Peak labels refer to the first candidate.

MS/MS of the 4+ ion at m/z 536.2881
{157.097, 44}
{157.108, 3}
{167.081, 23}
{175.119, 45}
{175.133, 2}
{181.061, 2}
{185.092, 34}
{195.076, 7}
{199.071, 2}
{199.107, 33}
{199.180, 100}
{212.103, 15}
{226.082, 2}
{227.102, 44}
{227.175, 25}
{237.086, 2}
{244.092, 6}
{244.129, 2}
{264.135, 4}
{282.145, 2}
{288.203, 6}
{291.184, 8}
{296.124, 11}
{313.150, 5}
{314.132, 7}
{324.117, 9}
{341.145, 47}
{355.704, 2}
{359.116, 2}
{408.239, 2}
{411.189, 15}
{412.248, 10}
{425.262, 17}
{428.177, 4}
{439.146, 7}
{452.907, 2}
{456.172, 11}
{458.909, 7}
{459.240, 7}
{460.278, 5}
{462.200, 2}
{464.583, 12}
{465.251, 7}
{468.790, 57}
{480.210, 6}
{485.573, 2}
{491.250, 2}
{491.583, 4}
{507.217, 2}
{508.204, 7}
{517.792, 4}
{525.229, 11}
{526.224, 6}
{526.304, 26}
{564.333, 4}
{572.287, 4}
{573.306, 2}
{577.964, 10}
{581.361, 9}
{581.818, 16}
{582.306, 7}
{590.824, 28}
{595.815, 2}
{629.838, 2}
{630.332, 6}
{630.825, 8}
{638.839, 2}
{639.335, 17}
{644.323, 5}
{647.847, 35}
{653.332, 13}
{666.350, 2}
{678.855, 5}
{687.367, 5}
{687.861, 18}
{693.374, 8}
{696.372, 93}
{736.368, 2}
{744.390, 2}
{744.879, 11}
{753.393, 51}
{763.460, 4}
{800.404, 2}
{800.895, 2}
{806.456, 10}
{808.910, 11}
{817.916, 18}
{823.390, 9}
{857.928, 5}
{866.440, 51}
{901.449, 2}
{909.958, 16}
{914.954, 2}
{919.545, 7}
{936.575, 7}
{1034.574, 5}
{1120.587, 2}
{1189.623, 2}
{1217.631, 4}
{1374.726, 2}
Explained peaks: int PS-CO = 157.097 | y1-H2O+ = 157.108 | int PS-H2O = 167.081 | y1+ = 175.119 | int PS = 185.092 | int PE-CO = 199.107 | a2+ = 199.180 | int NP = 212.103 | int EN-H2O = 226.082 | int PE = 227.102 | b2+ = 227.175 | int EN = 244.092 | int PSP-H2O = 264.135 | int PSP = 282.145 | y2+ = 288.203 | y4++ = 291.184 | int SPE-H2O = 296.124 | int SPE = 314.132 | int PEN = 341.145 | y5++ = 355.704 | y3-NH3+ = 408.239 | int PSPE = 411.189 | y6++ = 412.248 | y3+ = 425.262 | int SPEN = 428.177 | int PNED = 456.172 | y7-NH3++ = 460.278 | y11+++ = 464.583 | y7++ = 468.790 | y8-NH3++ = 517.792 | int PSPEN = 525.229 | y8++ = 526.304 | y4-NH3+ = 564.333 | y14+++ = 577.964 | y4+ = 581.361 | y9-H2O++ = 581.818 | y9-NH3++ = 582.306 | y9++ = 590.824 | y10-H2O++ = 638.839 | y10++ = 647.847 | y11-H2O++ = 687.367 | y11-NH3++ = 687.861 | y5-NH3+ = 693.374 | y11++ = 696.372 | y12-H2O++ = 744.390 | y12-NH3++ = 744.879 | y12++ = 753.393 | y6-NH3+ = 806.456 | y13-H2O++ = 808.910 | y13++ = 817.916 | y14-NH3++ = 857.928 | y14++ = 866.440 | y15-NH3++ = 901.449 | y15++ = 909.958 | y7-NH3+ = 919.545 | y7+ = 936.575 | y8-NH3+ = 1034.574
Peptide call: IIPSPENPNEDILERHIR (confidence 0.99)
Modifications: none | Elemental formula: C93H152N28O30 | Explained intensity: 85% | Observed mass: 2141.123 Da | Order taken from the database: none

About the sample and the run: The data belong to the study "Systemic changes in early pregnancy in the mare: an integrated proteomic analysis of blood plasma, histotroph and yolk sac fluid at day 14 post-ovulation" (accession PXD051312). Sample organism: Equus caballus. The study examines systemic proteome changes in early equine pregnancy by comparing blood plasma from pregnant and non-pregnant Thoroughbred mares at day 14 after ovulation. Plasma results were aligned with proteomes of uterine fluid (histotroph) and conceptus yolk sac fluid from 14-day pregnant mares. Enzyme used for proteolysis: trypsin. Fragment ions were generated by HCD.